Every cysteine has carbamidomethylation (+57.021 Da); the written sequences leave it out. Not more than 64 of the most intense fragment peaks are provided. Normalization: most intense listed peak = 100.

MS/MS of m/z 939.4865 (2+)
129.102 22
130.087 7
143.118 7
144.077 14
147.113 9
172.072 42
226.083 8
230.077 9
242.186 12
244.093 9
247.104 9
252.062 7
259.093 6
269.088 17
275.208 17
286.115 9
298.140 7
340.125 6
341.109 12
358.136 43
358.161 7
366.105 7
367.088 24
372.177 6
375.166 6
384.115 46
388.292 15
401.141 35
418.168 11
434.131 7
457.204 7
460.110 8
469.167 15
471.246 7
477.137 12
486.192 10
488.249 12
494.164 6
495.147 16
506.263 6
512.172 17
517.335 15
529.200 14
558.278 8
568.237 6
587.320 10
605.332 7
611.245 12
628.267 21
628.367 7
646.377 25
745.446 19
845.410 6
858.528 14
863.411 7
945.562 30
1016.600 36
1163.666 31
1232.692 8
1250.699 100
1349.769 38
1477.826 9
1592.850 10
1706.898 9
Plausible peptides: {"[+43.0058]-QNDQVSFASLVEELKK": 0.99}
Molecular formula: C81H132N22O29
Error: +2.9 ppm
Share of listed intensity explained: 76%
Organism: Homo sapiens
Measured neutral mass: 1876.958 Da
Interpreted peaks: {"129.102": "y1-H2O", "130.087": "y1-NH3", "144.077": "a1", "147.113": "y1", "172.072": "b1", "230.077": "ND internal", "242.186": "LK internal", "244.093": "DQ internal", "259.093": "EE internal", "269.088": "b2-NH3", "275.208": "y2", "286.115": "b2", "358.136": "NDQ internal", "358.161": "VEE internal", "372.177": "EEL internal", "384.115": "b3-NH3", "388.292": "y3", "401.141": "b3", "457.204": "NDQV internal", "471.246": "LVEE internal", "512.172": "b4-NH3", "517.335": "y4", "529.200": "b4", "611.245": "b5-NH3", "628.267": "b5", "628.367": "y5-H2O", "646.377": "y5", "745.446": "y6", "858.528": "y7", "945.562": "y8", "1016.600": "y9", "1163.666": "y10", "1232.692": "y11-H2O", "1250.699": "y11", "1349.769": "y12", "1477.826": "y13", "1592.850": "y14", "1706.898": "y15"}

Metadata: The sample comes from Homo sapiens. Enzymatic digestion was performed using trypsin. Which fragmentation method? HCD.